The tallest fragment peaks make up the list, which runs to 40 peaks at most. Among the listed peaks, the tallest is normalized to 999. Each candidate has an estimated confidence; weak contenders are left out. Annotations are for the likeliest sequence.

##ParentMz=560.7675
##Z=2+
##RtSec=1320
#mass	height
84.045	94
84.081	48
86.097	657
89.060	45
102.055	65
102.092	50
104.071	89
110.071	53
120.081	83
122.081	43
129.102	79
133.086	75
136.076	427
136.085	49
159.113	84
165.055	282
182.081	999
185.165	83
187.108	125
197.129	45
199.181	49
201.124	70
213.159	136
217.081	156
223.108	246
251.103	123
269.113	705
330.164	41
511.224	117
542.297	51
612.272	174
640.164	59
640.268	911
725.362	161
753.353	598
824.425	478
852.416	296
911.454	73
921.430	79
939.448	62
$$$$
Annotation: 182.081: y_1; 269.113: y_2; 511.224: b_4; 640.268: b_5; 753.353: b_6; 852.416: b_7; 939.448: b_8; 251.103: y_2-H2O; 921.430: b_8-H2O; 84.045: a_1; 612.272: a_5; 824.425: a_7; 911.454: a_8; 159.113: VS-CO internal; 185.165: IV-CO internal; 187.108: VS internal; 213.159: IV internal; 86.097: immonium L/I; 102.055: immonium E; 136.076: immonium Y
Top candidate: (pyro)-QQRDEIVSY (prob. 0.99)
Modifications: cyclisation to pyroglutamate on the N-terminus
Formula: C48H73N13O18
Precursor error: +0.7 ppm
Explained intensity: 78%
Protein match: von Willebrand factor (VWF, P04275)
Position in protein: 1448-1456
Neutral mass: 1119.520 Da
Stretches of unproven order: Q1-D4

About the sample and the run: The sample was sourced from Homo sapiens. The sample: material: kidney tumour tissue; clinical group: renal cell carcinoma; extract: HLA class I immunopeptides (W6/32 immunoprecipitation); fraction: 1. Peptides analyzed as is, no protease digest. The experiment used Q Exactive HF as its mass spectrometer.